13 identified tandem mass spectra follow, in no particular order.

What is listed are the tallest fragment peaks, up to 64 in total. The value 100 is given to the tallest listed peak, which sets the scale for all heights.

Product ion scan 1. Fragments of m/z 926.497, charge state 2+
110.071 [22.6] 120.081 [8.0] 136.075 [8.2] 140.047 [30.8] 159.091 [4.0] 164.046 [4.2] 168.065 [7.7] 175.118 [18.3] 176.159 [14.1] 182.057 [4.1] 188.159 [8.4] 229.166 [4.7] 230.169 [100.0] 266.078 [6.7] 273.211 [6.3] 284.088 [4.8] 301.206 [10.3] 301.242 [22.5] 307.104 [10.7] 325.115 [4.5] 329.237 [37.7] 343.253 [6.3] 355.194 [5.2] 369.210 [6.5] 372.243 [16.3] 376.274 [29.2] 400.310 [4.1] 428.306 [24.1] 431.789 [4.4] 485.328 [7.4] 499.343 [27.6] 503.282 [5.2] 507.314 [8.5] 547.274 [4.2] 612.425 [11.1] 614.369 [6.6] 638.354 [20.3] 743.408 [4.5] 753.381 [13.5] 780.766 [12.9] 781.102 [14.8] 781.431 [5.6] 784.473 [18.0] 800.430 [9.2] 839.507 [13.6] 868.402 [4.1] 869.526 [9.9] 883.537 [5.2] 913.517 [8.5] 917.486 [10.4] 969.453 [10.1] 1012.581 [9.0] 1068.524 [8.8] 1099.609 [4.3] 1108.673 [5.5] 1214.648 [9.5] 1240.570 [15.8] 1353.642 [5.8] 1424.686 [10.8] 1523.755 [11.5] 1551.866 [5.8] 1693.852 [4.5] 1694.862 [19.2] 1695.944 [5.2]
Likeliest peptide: [TMT6plex]-VVALGDVTDDMMK[TMT6plex]
Confidence: very strong
Mods: a TMT 6/10/11-plex tag on the N-terminus and a TMT 6/10/11-plex tag on K13; Chemical formula: C74[13C]8H140N16[15N]2O25S2; Bond coverage: 11 of 12; Observed mass: 1850.979 Da
Peak identities:
mz,ion
230.169,cleaved tag
301.242,a1
329.237,b1
376.274,y1
400.310,a2
428.306,b2
499.343,b3
507.314,y2
612.425,b4
638.354,y3
753.381,y4
784.473,b6
868.402,y5
883.537,b7
917.486,precursor-H2O^2+
969.453,y6
1068.524,y7
1099.609,b9
1214.648,b10
1240.570,y9
1353.642,y10
1424.686,y11
1523.755,y12

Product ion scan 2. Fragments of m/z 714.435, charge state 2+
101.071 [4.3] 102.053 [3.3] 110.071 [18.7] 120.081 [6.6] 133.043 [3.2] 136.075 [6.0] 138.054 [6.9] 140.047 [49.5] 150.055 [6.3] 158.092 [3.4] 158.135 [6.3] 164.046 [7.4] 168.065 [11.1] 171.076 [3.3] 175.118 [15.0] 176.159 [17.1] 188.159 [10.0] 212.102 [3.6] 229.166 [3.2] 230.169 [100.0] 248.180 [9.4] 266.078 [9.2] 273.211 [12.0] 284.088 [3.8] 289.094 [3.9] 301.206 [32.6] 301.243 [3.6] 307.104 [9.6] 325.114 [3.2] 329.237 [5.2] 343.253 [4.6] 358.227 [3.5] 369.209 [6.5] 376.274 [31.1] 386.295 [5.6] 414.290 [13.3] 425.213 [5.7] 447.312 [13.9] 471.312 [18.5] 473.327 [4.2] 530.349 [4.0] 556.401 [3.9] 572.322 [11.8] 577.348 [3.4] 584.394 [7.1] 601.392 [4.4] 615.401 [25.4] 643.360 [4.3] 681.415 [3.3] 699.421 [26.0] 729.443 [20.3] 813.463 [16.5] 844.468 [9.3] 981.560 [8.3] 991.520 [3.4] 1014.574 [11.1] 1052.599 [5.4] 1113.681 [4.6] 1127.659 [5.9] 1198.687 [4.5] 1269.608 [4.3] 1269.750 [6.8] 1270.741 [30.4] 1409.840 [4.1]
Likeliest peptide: [TMT6plex]-AIGIDNPAAK[TMT6plex]
Confidence: very strong
Mods: a TMT 6/10/11-plex tag on the N-terminus and a TMT 6/10/11-plex tag on K10; Chemical formula: C58[13C]8H112N14[15N]2O18; Bond coverage: 8 of 9; Observed mass: 1426.855 Da
Peak identities:
mz,ion
230.169,cleaved tag
273.211,a1
301.206,b1
376.274,y1
386.295,a2
414.290,b2
447.312,y2
471.312,b3
556.401,a4
584.394,b4
615.401,y4
681.415,b5-H2O
699.421,b5
729.443,y5
813.463,b6
844.468,y6
981.560,b8
1014.574,y8
1052.599,b9
1127.659,y9

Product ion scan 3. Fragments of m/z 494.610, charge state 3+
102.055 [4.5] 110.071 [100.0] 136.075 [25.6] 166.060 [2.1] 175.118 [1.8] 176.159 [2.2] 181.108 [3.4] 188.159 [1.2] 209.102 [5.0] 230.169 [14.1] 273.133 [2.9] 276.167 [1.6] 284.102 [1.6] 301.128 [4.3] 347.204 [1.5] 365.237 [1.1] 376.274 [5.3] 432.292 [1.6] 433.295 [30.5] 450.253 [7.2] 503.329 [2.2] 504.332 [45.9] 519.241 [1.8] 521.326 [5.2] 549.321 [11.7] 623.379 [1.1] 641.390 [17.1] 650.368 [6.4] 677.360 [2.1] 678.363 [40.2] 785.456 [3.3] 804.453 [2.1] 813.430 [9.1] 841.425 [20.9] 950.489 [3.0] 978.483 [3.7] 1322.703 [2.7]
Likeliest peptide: [TMT6plex]-YGVEYHAGK[TMT6plex]
Confidence: very strong
Mods: a TMT 6/10/11-plex tag on the N-terminus and a TMT 6/10/11-plex tag on K9; Chemical formula: C63[13C]8H106N14[15N]2O18; Bond coverage: 7 of 8; Observed mass: 1480.808 Da
Peak identities:
mz,ion
102.055,Imm-E
110.071,Imm-H
136.075,Imm-Y
181.108,internal HA-CO
209.102,internal HA
230.169,cleaved tag
273.133,internal YH-CO
301.128,internal YH
365.237,a1
376.274,y1
433.295,y2
450.253,b2
504.332,y3
521.326,a3
549.321,b3
623.379,y4-H2O
641.390,y4
650.368,a4
678.363,b4
804.453,y5
813.430,a5
841.425,b5
950.489,a6
978.483,b6

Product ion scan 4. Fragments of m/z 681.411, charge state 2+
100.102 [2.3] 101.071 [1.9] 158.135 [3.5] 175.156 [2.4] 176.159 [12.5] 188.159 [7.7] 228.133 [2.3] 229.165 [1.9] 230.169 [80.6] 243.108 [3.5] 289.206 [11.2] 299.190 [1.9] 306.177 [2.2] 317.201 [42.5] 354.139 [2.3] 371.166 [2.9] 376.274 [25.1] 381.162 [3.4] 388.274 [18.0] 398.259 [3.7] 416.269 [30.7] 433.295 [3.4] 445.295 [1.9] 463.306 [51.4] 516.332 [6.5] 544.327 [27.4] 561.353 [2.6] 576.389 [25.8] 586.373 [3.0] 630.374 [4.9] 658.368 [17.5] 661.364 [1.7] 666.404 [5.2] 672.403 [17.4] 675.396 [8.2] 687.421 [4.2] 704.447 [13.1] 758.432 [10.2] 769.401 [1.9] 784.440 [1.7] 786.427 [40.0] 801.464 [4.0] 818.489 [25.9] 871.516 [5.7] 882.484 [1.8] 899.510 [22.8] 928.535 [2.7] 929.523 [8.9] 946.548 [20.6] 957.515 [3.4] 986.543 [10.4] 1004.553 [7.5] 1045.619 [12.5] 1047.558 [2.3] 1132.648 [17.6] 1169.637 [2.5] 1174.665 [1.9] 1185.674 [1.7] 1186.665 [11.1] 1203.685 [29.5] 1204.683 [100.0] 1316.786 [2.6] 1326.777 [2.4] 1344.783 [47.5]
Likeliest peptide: [TMT6plex]-SVQNQISK[TMT6plex]
Confidence: very strong
Mods: a TMT 6/10/11-plex tag on the N-terminus and a TMT 6/10/11-plex tag on K8; Chemical formula: C53[13C]8H106N14[15N]2O18; Bond coverage: 7 of 7; Observed mass: 1360.807 Da
Peak identities:
mz,ion
101.071,Imm-Q
228.133,internal VQ
230.169,cleaved tag
243.108,internal QN
289.206,a1
317.201,b1
371.166,internal QNQ
376.274,y1
388.274,a2
398.259,b2-H2O
416.269,b2
445.295,y2-H2O
463.306,y2
516.332,a3
544.327,b3
576.389,y3
630.374,a4
658.368,b4
672.403,precursor-H2O^2+
687.421,y4-NH3
704.447,y4
758.432,a5
769.401,b5-NH3
786.427,b5
801.464,y5-NH3
818.489,y5
871.516,a6
882.484,b6-NH3
899.510,b6
928.535,y6-H2O
929.523,y6-NH3
946.548,y6
986.543,b7
1045.619,y7

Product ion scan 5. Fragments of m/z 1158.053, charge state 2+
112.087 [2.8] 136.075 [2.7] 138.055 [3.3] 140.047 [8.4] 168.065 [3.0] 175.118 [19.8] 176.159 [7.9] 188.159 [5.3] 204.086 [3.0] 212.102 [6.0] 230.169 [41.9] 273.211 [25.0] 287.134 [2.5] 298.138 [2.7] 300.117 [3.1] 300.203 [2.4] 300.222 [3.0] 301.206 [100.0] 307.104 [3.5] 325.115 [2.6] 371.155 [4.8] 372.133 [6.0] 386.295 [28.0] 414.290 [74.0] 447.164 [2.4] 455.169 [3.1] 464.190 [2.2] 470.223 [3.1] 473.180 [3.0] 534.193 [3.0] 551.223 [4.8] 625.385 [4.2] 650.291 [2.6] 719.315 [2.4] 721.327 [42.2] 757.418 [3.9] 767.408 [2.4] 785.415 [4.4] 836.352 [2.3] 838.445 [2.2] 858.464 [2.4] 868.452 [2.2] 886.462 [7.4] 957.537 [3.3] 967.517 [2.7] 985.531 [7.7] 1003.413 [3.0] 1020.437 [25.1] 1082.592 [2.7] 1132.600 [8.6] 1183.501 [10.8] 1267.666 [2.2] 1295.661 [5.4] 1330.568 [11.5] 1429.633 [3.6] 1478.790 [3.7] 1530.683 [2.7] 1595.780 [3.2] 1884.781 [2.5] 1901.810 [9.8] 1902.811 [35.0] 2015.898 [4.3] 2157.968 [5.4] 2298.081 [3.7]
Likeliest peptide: [TMT6plex]-ALPNC[Carbamidomethyl]TVFYPSDAVSC[Carbamidomethyl]ER
Confidence: very strong
Mods: a TMT 6/10/11-plex tag on the N-terminus, carbamidomethylation on C5 and carbamidomethylation on C16; Chemical formula: C97[13C]4H156N25[15N]O32S2; Bond coverage: 14 of 17; Observed mass: 2314.091 Da
Peak identities:
mz,ion
112.087,Imm-R-NH3
136.075,Imm-Y
175.118,y1
212.102,internal PN
230.169,cleaved tag
273.211,a1
287.134,y2-NH3
300.117,internal PSD
301.206,b1
371.155,internal PSDA
372.133,internal PNC[Carbamidomethyl]
386.295,a2
414.290,b2
447.164,y3-NH3
464.190,y3
470.223,internal PSDAV
473.180,internal PNC[Carbamidomethyl]T
534.193,y4-NH3
551.223,y4
625.385,b4
650.291,y5
719.315,internal PNC[Carbamidomethyl]TVF
721.327,y6
757.418,a5
767.408,b5-H2O
785.415,b5
836.352,y7
858.464,a6
868.452,b6-H2O
886.462,b6
957.537,a7
967.517,b7-H2O
985.531,b7
1003.413,y9-NH3
1020.437,y9
1132.600,b8
1183.501,y10
1267.666,a9
1295.661,b9
1330.568,y11
1429.633,y12
1530.683,y13
1884.781,y16-NH3
1901.810,y16

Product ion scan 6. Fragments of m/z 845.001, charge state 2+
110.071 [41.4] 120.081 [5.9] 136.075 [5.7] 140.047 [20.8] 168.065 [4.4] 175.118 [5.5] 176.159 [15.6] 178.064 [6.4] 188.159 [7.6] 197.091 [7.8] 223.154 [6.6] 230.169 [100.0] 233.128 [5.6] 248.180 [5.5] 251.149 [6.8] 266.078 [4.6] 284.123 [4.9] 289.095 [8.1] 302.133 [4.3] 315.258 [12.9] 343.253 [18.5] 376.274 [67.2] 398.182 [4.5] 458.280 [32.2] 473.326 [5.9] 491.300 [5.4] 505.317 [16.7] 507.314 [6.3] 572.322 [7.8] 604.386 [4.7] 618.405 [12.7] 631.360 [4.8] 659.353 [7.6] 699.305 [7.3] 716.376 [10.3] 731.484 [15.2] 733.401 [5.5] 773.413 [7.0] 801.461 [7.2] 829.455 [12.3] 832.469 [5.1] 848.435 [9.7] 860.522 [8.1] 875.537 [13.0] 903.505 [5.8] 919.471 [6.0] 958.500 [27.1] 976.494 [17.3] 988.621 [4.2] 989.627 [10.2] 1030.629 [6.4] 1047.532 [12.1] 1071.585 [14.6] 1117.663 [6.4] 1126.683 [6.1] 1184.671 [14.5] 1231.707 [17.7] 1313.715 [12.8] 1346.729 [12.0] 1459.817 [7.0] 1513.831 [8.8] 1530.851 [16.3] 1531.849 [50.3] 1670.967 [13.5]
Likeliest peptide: [TMT6plex]-LDNSGLELLEK[TMT6plex]
Confidence: strong
Mods: a TMT 6/10/11-plex tag on the N-terminus and a TMT 6/10/11-plex tag on K11; Chemical formula: C69[13C]8H131N15[15N]2O24; Bond coverage: 10 of 10; Observed mass: 1687.987 Da
Peak identities:
mz,ion
230.169,cleaved tag
315.258,a1
343.253,b1
376.274,y1
458.280,b2
505.317,y2
572.322,b3
618.405,y3
631.360,a4
659.353,b4
716.376,b5
731.484,y4
801.461,a6
829.455,b6
860.522,y5
958.500,b7
1030.629,y7
1071.585,b8
1117.663,y8
1184.671,b9
1231.707,y9
1313.715,b10
1346.729,y10

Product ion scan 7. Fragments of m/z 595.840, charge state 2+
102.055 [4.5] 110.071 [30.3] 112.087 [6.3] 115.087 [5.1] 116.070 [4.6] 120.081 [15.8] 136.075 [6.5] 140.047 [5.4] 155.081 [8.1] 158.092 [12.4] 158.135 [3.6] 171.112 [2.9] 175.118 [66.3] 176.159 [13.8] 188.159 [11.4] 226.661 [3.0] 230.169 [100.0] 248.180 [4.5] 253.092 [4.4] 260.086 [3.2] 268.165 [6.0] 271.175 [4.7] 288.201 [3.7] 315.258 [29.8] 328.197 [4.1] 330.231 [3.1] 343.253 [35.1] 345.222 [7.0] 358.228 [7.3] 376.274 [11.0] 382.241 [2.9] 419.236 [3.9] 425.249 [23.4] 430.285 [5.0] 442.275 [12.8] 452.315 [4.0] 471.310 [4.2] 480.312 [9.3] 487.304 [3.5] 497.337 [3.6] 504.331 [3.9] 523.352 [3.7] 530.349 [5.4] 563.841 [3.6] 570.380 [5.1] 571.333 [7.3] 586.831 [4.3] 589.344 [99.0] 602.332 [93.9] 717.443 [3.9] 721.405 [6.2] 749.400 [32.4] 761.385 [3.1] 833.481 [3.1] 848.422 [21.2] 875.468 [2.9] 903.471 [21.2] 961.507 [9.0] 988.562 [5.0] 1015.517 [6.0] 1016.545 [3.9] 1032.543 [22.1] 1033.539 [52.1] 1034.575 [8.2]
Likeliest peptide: [TMT6plex]-LSGDFPGIR
Confidence: very strong
Mods: a TMT 6/10/11-plex tag on the N-terminus; Chemical formula: C51[13C]4H88N13[15N]O15; Bond coverage: 8 of 8; Observed mass: 1189.665 Da
Peak identities:
mz,ion
112.087,Imm-R-NH3
120.081,Imm-F
155.081,internal PG
158.092,y1-NH3
171.112,internal GI
175.118,y1
230.169,cleaved tag
260.086,internal SGD
268.165,internal PGI
271.175,y2-NH3
288.201,y2
315.258,a1
328.197,y3-NH3
343.253,b1
345.222,y3
425.249,y4-NH3
430.285,b2
442.275,y4
487.304,b3
586.831,precursor-H2O^2+
589.344,y5
602.332,b4
721.405,a5
749.400,b5
761.385,y7
848.422,y8
903.471,b7

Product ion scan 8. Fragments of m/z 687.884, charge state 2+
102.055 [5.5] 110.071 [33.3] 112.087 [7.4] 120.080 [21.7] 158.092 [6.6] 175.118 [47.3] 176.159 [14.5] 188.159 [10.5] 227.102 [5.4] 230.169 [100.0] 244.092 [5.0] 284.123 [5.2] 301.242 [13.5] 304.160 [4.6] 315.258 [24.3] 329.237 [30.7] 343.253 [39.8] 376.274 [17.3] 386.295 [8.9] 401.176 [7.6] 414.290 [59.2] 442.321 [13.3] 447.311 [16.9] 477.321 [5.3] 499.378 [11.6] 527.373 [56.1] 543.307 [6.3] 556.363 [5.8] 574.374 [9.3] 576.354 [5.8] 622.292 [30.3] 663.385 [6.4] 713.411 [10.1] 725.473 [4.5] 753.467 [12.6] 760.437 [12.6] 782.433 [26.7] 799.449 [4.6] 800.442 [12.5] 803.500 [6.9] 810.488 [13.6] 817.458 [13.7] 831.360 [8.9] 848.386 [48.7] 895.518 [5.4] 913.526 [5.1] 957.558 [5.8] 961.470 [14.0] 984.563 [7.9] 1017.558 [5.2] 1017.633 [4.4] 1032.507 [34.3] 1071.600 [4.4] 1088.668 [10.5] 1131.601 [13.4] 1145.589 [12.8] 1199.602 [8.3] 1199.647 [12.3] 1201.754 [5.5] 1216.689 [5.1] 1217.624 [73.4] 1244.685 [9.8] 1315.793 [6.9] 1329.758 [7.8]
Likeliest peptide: [TMT6plex]-LALPEGFNER
Confidence: very strong
Mods: a TMT 6/10/11-plex tag on the N-terminus; Chemical formula: C59[13C]4H100N15[15N]O18; Bond coverage: 8 of 9; Observed mass: 1373.753 Da
Peak identities:
mz,ion
102.055,Imm-E
112.087,Imm-R-NH3
120.080,Imm-F
158.092,y1-NH3
175.118,y1
227.102,internal PE
230.169,cleaved tag
244.092,internal NE
284.123,internal PEG
304.160,y2
315.258,a1
343.253,b1
386.295,a2
401.176,y3-NH3
414.290,b2
499.378,a3
527.373,b3
622.292,y5
725.473,a5
753.467,b5
810.488,b6
831.360,y7-NH3
848.386,y7
957.558,b7
961.470,y8
1032.507,y9
1071.600,b8

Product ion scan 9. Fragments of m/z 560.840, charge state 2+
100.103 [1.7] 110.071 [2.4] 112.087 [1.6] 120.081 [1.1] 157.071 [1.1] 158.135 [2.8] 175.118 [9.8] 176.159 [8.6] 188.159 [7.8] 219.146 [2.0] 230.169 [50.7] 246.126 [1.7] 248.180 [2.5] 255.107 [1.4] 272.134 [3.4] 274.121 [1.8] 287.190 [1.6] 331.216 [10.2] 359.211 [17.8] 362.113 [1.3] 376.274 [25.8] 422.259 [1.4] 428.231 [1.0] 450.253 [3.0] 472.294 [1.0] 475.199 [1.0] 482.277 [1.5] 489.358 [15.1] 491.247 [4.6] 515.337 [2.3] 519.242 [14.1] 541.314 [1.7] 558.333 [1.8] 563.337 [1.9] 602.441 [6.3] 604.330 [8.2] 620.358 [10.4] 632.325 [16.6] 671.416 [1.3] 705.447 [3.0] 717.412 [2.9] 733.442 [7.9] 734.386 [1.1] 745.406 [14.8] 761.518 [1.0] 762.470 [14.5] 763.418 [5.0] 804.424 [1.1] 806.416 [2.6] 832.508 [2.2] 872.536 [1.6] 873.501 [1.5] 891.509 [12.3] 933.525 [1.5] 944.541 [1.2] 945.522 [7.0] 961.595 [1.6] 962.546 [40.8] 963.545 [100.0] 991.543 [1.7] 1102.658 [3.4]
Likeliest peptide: [TMT6plex]-GYIGIVNR
Confidence: strong
Mods: a TMT 6/10/11-plex tag on the N-terminus; Chemical formula: C48[13C]4H86N13[15N]O13; Bond coverage: 7 of 7; Observed mass: 1119.665 Da
Peak identities:
mz,ion
112.087,Imm-R-NH3
175.118,y1
230.169,cleaved tag
272.134,y2-NH3
287.190,b1
422.259,a2
450.253,b2
558.333,y5
563.337,b3
620.358,b4
671.416,y6
705.447,a5
733.442,b5
832.508,b6

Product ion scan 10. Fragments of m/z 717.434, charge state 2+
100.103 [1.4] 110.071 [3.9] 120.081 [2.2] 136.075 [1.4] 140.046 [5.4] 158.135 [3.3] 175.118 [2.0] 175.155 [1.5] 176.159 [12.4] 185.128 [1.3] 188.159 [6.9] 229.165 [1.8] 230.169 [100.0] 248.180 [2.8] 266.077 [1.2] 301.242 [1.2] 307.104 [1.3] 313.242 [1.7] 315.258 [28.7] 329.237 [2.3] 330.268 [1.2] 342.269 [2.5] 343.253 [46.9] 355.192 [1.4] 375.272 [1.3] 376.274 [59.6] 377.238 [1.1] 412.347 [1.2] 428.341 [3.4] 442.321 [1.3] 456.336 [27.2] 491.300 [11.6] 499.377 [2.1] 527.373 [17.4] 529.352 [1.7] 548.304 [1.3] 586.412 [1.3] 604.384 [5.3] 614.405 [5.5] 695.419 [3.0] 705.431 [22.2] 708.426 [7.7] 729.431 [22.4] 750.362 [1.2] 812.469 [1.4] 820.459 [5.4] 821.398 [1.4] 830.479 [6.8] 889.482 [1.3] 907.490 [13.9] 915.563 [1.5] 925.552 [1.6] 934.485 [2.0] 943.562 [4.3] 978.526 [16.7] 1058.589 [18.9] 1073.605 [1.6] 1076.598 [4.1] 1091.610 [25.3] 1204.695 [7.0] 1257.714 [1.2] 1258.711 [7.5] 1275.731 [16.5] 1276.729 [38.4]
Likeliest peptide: [TMT6plex]-ILASDTLDK[TMT6plex]
Confidence: very strong
Mods: a TMT 6/10/11-plex tag on the N-terminus and a TMT 6/10/11-plex tag on K9; Chemical formula: C58[13C]8H114N12[15N]2O20; Bond coverage: 8 of 8; Observed mass: 1432.853 Da
Peak identities:
mz,ion
185.128,internal LA
230.169,cleaved tag
315.258,a1
343.253,b1
376.274,y1
428.341,a2
456.336,b2
491.300,y2
499.377,a3
527.373,b3
586.412,a4
604.384,y3
614.405,b4
705.431,y4
708.426,precursor-H2O^2+
729.431,b5
812.469,b6-H2O
820.459,y5
830.479,b6
889.482,y6-H2O
907.490,y6
915.563,a7
925.552,b7-H2O
943.562,b7
978.526,y7
1058.589,b8
1073.605,y8-H2O
1091.610,y8

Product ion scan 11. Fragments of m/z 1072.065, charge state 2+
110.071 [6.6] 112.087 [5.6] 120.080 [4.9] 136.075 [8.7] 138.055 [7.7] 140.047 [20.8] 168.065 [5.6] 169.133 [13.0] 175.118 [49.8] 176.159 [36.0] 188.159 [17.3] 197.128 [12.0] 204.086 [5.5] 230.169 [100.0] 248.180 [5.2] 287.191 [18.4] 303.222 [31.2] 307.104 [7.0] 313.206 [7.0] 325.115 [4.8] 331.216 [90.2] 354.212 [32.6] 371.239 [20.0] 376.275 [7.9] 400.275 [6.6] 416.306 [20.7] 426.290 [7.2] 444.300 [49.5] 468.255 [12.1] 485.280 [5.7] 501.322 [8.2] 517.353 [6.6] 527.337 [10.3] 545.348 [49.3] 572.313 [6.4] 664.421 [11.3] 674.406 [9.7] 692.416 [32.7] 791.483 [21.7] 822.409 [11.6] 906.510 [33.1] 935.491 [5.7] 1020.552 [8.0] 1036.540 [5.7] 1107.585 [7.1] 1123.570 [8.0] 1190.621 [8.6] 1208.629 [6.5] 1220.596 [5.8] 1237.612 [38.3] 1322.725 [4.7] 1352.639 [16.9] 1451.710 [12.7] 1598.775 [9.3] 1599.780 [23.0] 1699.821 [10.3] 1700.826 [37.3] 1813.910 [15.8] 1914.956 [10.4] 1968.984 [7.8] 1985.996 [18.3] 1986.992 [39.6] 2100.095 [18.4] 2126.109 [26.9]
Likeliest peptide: [TMT6plex]-TITFVDNSTISYSNPVR
Confidence: very strong
Mods: a TMT 6/10/11-plex tag on the N-terminus; Chemical formula: C92[13C]4H152N23[15N]O31; Bond coverage: 14 of 16; Observed mass: 2142.115 Da
Peak identities:
mz,ion
112.087,Imm-R-NH3
120.080,Imm-F
136.075,Imm-Y
169.133,internal PV-CO
175.118,y1
197.128,internal PV
230.169,cleaved tag
303.222,a1
331.216,b1
354.212,y3-NH3
371.239,y3
416.306,a2
426.290,b2-H2O
444.300,b2
485.280,y4
517.353,a3
527.337,b3-H2O
545.348,b3
572.313,y5
664.421,a4
674.406,b4-H2O
692.416,b4
791.483,b5
822.409,y7
906.510,b6
935.491,y8
1020.552,b7
1036.540,y9
1107.585,b8
1123.570,y10
1190.621,b9-H2O
1208.629,b9
1220.596,y11-NH3
1237.612,y11
1352.639,y12
1451.710,y13
1598.775,y14
1699.821,y15

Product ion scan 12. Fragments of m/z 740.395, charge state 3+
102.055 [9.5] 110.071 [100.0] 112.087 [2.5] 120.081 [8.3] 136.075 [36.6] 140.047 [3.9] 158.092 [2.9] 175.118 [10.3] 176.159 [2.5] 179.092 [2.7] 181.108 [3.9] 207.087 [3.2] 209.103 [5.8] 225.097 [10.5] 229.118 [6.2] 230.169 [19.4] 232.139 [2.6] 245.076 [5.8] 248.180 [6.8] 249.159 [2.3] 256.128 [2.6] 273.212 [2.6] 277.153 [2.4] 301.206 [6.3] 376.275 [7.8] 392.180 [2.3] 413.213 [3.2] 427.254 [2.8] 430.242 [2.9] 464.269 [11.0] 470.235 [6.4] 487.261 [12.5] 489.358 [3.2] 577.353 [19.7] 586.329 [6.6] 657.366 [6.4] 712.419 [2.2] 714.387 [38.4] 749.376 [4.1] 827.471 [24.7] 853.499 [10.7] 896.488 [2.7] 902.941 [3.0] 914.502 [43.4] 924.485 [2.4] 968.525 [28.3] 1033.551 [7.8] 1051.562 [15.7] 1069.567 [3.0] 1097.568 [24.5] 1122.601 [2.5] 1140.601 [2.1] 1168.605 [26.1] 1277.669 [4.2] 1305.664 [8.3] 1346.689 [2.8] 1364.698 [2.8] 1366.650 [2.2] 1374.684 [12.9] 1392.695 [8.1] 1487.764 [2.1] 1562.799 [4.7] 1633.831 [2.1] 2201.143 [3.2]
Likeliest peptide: [TMT6plex]-AYLYLDEAHSIGAVGPTGR
Confidence: very strong
Mods: a TMT 6/10/11-plex tag on the N-terminus; Chemical formula: C97[13C]4H156N25[15N]O30; Bond coverage: 16 of 18; Observed mass: 2218.163 Da
Peak identities:
mz,ion
102.055,Imm-E
110.071,Imm-H
112.087,Imm-R-NH3
136.075,Imm-Y
158.092,y1-NH3
175.118,y1
181.108,internal AH-CO
207.087,internal HS-H2O
209.103,internal AH
225.097,internal HS
229.118,internal LD
230.169,cleaved tag
232.139,y2
245.076,internal DE
249.159,internal YL-CO
256.128,internal GPT
273.212,a1
277.153,internal YL
301.206,b1
392.180,internal YLD
413.213,y4-NH3
430.242,y4
464.269,b2
470.235,y5-NH3
487.261,y5
577.353,b3
586.329,y6
657.366,y7
714.387,y8
827.471,y9
853.499,b5
896.488,y10-H2O
914.502,y10
968.525,b6
1033.551,y11-H2O
1051.562,y11
1069.567,a7
1097.568,b7
1122.601,y12
1168.605,b8
1277.669,a9
1305.664,b9
1364.698,a10
1374.684,b10-H2O
1392.695,b10
1487.764,b11-H2O
1562.799,b12
1633.831,b13

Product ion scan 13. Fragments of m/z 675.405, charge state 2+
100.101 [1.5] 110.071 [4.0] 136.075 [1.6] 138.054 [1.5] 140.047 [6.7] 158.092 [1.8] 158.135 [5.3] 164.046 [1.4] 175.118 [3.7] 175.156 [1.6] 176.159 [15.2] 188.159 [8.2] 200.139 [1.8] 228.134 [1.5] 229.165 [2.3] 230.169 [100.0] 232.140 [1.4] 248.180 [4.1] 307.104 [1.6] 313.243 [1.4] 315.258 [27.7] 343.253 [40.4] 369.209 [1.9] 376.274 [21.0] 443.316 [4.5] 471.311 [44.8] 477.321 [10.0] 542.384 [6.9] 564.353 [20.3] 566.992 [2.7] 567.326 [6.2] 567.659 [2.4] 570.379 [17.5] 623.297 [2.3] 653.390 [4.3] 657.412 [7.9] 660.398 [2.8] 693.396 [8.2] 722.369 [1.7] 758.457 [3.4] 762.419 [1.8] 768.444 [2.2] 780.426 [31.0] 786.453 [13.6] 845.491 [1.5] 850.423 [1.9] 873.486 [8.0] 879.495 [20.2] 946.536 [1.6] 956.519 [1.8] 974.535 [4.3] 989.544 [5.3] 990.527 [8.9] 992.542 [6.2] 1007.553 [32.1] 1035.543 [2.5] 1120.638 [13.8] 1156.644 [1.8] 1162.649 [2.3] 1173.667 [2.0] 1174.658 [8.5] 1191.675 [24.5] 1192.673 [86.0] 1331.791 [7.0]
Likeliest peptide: [TMT6plex]-IQVSESTK[TMT6plex]
Confidence: very strong
Mods: a TMT 6/10/11-plex tag on the N-terminus and a TMT 6/10/11-plex tag on K8; Chemical formula: C53[13C]8H106N12[15N]2O19; Bond coverage: 7 of 7; Observed mass: 1348.795 Da
Peak identities:
mz,ion
200.139,internal QV-CO
228.134,internal QV
230.169,cleaved tag
315.258,a1
343.253,b1
376.274,y1
443.316,a2
471.311,b2
477.321,y2
542.384,a3
564.353,y3
570.379,b3
657.412,b4
693.396,y4
758.457,a5
762.419,y5-H2O
768.444,b5-H2O
780.426,y5
786.453,b5
845.491,a6
873.486,b6
879.495,y6
946.536,a7
956.519,b7-H2O
974.535,b7
989.544,y7-H2O
990.527,y7-NH3
1007.553,y7

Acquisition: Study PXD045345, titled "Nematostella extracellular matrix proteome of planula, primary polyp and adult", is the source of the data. The specimen is from Nematostella vectensis. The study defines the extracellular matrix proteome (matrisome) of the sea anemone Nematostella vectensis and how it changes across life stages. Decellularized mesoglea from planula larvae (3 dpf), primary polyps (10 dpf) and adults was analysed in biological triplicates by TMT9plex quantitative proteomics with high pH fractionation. Digestion: trypsin. Data acquired on Q Exactive.